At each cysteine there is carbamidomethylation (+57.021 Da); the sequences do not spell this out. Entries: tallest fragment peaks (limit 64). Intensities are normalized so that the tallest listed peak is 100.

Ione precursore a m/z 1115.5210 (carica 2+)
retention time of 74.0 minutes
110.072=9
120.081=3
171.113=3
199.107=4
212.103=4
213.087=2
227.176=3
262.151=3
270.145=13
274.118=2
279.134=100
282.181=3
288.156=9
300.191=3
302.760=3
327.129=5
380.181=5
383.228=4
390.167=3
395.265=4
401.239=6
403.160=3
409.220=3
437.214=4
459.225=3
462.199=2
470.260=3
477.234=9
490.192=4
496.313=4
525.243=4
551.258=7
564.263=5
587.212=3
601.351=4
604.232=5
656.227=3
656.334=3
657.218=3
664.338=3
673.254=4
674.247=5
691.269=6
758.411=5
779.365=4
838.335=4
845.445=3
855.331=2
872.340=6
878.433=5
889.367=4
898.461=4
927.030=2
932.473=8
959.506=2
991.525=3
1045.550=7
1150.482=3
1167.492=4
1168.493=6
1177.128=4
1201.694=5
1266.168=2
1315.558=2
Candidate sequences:
- TSVLLSWEFPDNYNSPTPY 90%
Mass error: +0.4 ppm
Cleavages seen: 8 of 18
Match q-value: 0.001
Specificity: one end was not made by the enzyme
Annotated peaks: [(120.081, "F immonium"), (171.113, "internal-PT-CO"), (199.107, "internal-PT"), (213.087, "internal-PD"), (227.176, "internal-LL"), (270.145, "b3-H2O"), (274.118, "internal-SW"), (279.134, "y2"), (282.181, "internal-SVL-H2O"), (288.156, "b3"), (300.191, "internal-SVL"), (327.129, "internal-PDN"), (380.181, "y3"), (383.228, "b4-H2O"), (401.239, "b4"), (403.160, "internal-SWE"), (459.225, "y4-H2O"), (462.199, "internal-YNSP"), (477.234, "y4"), (490.192, "internal-PDNY"), (496.313, "b5-H2O"), (564.263, "y5"), (601.351, "b6"), (604.232, "internal-PDNYN"), (691.269, "internal-PDNYNS"), (898.461, "b8-H2O"), (1167.492, "y10"), (1168.493, "y10 M+1")]

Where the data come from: Species listed for the study: Mus musculus and Rattus norvegicus. Brain or neuron membrane fractions solubilized in CL-91, affinity-purified, run briefly on SDS-PAGE, lanes cut in two sections, in-gel trypsin digest; nanoLC C18, acetic acid/acetonitrile gradient, Orbitrap Elite (CID top10) or Q Exactive HF-X (HCD top25), positive mode. The digesting enzyme was trypsin.